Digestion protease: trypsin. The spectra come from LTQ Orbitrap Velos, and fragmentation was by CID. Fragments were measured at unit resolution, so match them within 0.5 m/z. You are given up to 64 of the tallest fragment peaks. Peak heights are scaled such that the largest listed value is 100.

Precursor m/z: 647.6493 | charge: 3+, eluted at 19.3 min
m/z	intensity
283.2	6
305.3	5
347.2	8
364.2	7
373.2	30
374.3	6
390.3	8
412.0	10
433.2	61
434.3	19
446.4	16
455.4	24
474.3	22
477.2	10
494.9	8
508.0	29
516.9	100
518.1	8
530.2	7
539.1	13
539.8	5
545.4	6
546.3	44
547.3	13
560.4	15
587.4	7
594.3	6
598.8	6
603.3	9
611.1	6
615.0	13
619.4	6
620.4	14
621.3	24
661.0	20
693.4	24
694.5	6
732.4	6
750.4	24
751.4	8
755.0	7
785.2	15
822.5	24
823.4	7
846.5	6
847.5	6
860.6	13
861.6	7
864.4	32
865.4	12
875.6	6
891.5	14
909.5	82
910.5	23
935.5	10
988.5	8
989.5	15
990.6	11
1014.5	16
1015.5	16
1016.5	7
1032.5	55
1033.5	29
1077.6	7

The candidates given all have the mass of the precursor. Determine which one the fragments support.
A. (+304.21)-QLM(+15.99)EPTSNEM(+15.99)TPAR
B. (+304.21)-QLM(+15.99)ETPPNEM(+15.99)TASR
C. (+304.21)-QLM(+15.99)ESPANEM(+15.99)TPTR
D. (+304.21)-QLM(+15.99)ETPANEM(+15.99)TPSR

C, (+304.21)-QLM(+15.99)ESPANEM(+15.99)TPTR.

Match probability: 0.99
Peak labels:
- y3 +PTR, 373.2
- y4 +T, 474.3
- y5 +M(+15.99), 621.3
- y6 +E, 750.4
- y7 +N, 864.4
- y8 +A, 935.5
- y9 +P, 1032.5
- y9 2+, 516.9
- y10 2+ +S, 560.4
- y13 2+ +LM(+15.99)E, 755.0
- b2 +(+304.21)-QL, 546.3
- b3 +M(+15.99), 693.4
- b4 +E, 822.5
- b5 +S, 909.5
- b5 2+, 455.4
- b7 +PA, 1077.6
- b9 2+ +NE, 661.0
- b11 2+ +M(+15.99)T, 785.2
- y5-H2O, 603.3
- y7-H2O, 846.5
- y9-H2O, 1014.5
- b5-H2O, 891.5
- b6-H2O, 988.5
- b6-NH3, 989.5
- b8-H2O 2+, 587.4
- y3 isotope, 374.3
- b2 isotope, 547.3
- b3 isotope, 694.5
- y6 isotope, 751.4
- b4 isotope, 823.4
- y7 isotope, 865.4
- b5 isotope, 910.5
- b6-NH3 isotope, 990.6
- y9 isotope, 1033.5